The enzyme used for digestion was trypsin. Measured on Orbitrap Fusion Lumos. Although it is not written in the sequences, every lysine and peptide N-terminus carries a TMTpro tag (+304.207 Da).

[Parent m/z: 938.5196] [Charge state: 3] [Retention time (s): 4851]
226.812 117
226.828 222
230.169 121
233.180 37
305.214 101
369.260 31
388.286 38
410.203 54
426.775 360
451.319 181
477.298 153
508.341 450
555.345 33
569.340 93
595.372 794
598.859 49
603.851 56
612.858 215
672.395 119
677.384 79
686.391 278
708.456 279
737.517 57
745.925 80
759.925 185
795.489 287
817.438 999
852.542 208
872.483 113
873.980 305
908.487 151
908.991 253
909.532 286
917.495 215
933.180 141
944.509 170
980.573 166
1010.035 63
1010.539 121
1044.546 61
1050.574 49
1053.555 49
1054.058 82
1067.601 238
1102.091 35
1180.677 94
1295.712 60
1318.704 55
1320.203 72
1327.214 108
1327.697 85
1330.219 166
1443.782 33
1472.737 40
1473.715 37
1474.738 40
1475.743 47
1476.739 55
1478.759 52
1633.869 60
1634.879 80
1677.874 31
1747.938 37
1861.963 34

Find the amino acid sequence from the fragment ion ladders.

Neutral precursor mass: 2812.537 Da, from m/z 938.5196 at charge 3+.

We read the y series from the C-terminus, starting from water plus a proton (19.018):
y1 451.319: +432.301 = K(+304.21)
y2 508.341: +57.022 = G
y3 595.372: +87.031 = S
y4 708.456: +113.084 = L/I
y5 795.489: +87.033 = S
y6 909.532: +114.043 = N
y7 980.573: +71.041 = A
y8 1067.601: +87.028 = S
y9 1180.677: +113.076 = L/I
y10 1295.712: +115.035 = D
From the final y ion to the whole peptide (MH+): 1517.83 = a gap (residues unknown)

Here is the b series, read from the N-terminus and starting from a proton (1.007):
b1 737.517: +736.510 = K(+304.21) with the terminal +304.21
b2 852.542: +115.025 = D
b? 1633.869: +781.327 = a gap (residues unknown)

Given the precursor mass, the b ion at 852.542 and the y ion at 1295.712 break bonds that are 666.30 apart: a gap (residues unknown)

From these steps alone: KD{666.30}DLSANSLSGK. I and L are not distinguished.

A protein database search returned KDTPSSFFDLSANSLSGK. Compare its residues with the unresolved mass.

TPSSFF weighs 666.301, for the gap of 666.30.
Its calculated mass is 2812.543 Da, and the precursor gives 2812.537.

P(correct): 99%
Interpreted peaks: 817.438 is b9++, 595.372 is y3, 508.341 is y2, 426.775 is b2++, 873.980 is b10++, 795.489 is y5, 909.532 is y6, 708.456 is y4, 686.391 is b7++, 908.991 is b11-NH3++, 1067.601 is y8, 612.858 is b6++, 917.495 is b11++, 852.542 is b2, 759.925 is b8++, 451.319 is y1, 944.509 is b12-NH3++, 980.573 is y7, 477.298 is b3++, 908.487 is b11-H2O++, 1010.539 is b13++ isotope, 305.214 is intact tag, 1180.677 is y9, 569.340 is b5++, 1054.058 is b14++ isotope, 1634.879 is b9 isotope, 677.384 is b7-H2O++, 1010.035 is b13++, 1044.546 is b14-H2O++, 1295.712 is y10, 1633.869 is b9, 737.517 is b1, 603.851 is b6-H2O++, 1050.574 is y8-NH3, 1053.555 is b14++, 369.260 is b1++